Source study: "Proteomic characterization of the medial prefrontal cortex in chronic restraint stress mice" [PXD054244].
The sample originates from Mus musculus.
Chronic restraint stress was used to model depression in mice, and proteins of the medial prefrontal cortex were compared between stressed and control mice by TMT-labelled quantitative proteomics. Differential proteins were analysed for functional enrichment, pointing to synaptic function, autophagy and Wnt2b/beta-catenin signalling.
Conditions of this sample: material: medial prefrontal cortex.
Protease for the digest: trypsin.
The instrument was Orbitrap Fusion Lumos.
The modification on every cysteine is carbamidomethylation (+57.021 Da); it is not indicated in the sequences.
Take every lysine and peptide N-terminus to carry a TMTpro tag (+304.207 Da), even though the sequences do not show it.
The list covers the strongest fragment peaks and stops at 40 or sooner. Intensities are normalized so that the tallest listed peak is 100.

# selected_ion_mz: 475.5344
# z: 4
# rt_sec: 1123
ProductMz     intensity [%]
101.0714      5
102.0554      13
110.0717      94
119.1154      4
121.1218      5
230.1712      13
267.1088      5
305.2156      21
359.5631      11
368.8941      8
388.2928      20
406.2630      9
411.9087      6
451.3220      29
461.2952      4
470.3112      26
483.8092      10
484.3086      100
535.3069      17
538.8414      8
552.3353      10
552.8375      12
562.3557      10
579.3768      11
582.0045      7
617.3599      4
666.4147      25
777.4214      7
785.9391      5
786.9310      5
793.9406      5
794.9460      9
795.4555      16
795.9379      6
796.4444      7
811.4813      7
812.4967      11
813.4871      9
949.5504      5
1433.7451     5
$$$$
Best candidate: TEKHESQK
ID confidence: almost certain
Modifications: only the fixed ones
Monoisotopic mass: 1898.1043 Da
Intensity explained: 66%
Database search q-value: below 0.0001
Observed mass: 1898.108 Da
Order not fixed by the main ion series: none
Peak labels: 101.0714 (imm(Q)); 102.0554 (imm(E)); 110.0717 (imm(H)); 267.1088 (int. HE); 305.2156 (whole tag); 368.8941 (b4+++); 406.2630 (b1); 411.9087 (b5+++); 451.3220 (y1); 484.3086 (b3++); 535.3069 (b2); 552.8375 (b4++); 562.3557 (y2-NH3); 579.3768 (y2); 617.3599 (b5++); 666.4147 (y3); 795.4555 (y4)